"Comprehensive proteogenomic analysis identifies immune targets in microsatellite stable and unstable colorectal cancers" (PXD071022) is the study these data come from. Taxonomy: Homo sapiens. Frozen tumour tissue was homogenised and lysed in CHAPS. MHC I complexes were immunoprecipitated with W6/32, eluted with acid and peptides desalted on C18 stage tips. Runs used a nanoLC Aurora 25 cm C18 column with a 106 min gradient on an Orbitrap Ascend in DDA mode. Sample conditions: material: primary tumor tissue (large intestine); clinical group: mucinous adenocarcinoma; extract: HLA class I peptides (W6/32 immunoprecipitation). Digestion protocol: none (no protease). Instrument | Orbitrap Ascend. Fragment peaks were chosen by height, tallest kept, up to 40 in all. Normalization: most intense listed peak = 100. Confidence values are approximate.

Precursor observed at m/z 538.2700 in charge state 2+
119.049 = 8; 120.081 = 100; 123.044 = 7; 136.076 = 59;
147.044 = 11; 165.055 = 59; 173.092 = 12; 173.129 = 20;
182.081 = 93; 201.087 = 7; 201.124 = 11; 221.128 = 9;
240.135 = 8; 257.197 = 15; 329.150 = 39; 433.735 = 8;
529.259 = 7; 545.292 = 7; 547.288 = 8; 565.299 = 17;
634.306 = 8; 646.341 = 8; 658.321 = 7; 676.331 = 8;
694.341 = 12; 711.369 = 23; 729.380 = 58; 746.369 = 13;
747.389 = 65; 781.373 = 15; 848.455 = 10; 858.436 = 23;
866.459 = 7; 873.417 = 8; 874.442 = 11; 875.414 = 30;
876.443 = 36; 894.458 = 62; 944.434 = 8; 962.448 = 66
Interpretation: LSEKSTTFY (confident, 99%)
Mods: none | Monoisotopic mass: 1074.5233 Da | Error: +2.0 ppm | Cleavages seen: 7 of 8 | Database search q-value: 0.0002 | Protein: Mucin-12 (MUC12, Q9UKN1) | Organism: Homo sapiens | Residues whose order the peaks leave open: K4-S5
Peak identities:
120.081,immonium F
136.076,immonium Y
173.129,a2
182.081,y1
201.124,b2
329.150,y2
529.259,p-H2O 2+
545.292,b5
646.341,b6
729.380,b7-H2O
746.369,y6
747.389,b7
866.459,a8
875.414,y7
876.443,b8-H2O
894.458,b8
944.434,y8-H2O
962.448,y8